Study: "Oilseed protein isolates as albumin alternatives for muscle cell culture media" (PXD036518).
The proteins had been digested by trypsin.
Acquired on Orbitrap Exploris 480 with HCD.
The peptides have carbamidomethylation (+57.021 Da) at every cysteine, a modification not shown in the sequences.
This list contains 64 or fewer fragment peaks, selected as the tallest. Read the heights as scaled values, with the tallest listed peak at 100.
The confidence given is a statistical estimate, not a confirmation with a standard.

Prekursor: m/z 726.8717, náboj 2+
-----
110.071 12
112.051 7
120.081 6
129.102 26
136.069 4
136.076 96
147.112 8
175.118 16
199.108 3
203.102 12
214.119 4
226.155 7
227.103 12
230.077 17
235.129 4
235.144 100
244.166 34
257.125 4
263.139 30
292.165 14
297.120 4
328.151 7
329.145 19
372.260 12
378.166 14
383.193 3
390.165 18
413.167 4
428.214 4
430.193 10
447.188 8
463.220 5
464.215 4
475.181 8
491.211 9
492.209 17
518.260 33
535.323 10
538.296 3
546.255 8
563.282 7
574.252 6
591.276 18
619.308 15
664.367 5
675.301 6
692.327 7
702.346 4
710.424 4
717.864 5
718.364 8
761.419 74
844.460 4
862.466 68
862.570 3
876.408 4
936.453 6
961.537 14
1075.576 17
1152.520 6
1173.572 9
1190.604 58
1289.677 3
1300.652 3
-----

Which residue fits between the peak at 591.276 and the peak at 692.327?
Measured gap 101.051 versus residue mass 101.048: a match to threonine (T).

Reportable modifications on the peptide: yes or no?
No, none to report.

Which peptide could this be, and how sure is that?
* YVDNVTPEYKPK (99%)

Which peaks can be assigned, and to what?
147.112 [y1]; 244.166 [y2]; 372.260 [y3]; 535.323 [y4]; 664.367 [y5]; 761.419 [y6]; 862.466 [y7]; 961.537 [y8]; 1075.576 [y9]; 538.296 [y9(2+)]; 1190.604 [y10]; 1289.677 [y11]; 263.139 [b2]; 378.166 [b3]; 492.209 [b4]; 591.276 [b5]; 692.327 [b6]; 129.102 [y1-H2O]; 226.155 [y2-H2O]; 844.460 [y7-H2O]; 1173.572 [y10-NH3]; 475.181 [b4-NH3]; 574.252 [b5-NH3]; 675.301 [b6-NH3]; 235.144 [a2]; 464.215 [a4]; 563.282 [a5]; 717.864 [prec-H2O(2+)]; 718.364 [prec-NH3(2+)]; 199.108 [internal-TP]; 214.119 [internal-NV]; 227.103 [internal-PE]; 230.077 [internal-DN]; 292.165 [internal-YK]; 328.151 [internal-TPE]; 329.145 [internal-VDN]; 390.165 [internal-PEY]; 428.214 [internal-VDNV]; 430.193 [internal-DNVT]; 491.211 [internal-TPEY]; 518.260 [internal-PEYK]; 136.076 [imm(Y)]

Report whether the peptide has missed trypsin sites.
No site was missed.